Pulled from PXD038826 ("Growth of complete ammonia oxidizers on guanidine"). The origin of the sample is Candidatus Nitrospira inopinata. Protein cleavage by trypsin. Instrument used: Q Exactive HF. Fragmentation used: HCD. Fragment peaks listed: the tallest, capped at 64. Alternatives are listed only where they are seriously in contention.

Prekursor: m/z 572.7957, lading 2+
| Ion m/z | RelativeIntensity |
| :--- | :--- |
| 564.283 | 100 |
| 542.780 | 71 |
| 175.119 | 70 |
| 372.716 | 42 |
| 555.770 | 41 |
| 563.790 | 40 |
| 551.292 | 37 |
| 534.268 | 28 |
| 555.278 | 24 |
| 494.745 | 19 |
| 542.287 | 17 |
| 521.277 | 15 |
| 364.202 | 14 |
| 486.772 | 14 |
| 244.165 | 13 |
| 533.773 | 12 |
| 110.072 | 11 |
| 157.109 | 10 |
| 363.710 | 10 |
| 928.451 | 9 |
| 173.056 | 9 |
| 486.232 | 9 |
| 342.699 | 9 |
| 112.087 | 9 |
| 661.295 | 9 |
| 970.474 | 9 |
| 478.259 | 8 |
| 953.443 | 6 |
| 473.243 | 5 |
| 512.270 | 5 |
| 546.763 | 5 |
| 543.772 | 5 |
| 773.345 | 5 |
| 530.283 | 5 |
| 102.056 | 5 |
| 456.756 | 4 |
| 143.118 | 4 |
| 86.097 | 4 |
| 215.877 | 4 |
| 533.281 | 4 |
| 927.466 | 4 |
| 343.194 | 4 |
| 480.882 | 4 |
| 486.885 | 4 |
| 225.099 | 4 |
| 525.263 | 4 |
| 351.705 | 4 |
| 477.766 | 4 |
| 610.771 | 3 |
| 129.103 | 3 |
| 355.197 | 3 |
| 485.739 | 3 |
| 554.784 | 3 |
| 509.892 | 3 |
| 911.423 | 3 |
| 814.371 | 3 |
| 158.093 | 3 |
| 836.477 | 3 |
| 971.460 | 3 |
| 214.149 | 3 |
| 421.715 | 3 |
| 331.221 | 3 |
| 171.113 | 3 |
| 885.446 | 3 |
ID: (+43.01)-EIDQERRR - 0.45
Assignments: {"y1": 175.12, "y2": 331.22, "y5^2": 372.72, "y7^2": 486.77, "b1": 173.06, "b6": 814.37, "b7": 970.47, "b7^2": 485.74, "y1-H2O": 157.11, "y1-NH3": 158.09, "y5-H2O^2": 363.71, "y5-NH3^2": 364.20, "y6-NH3^2": 421.72, "y7-H2O^2": 477.77, "y7-NH3^2": 478.26, "b7-NH3": 953.44, "p-H2O^2": 563.79, "p-NH3^2": 564.28, "immonium L/I": 86.10, "immonium E": 102.06, "immonium R-NH3": 112.09}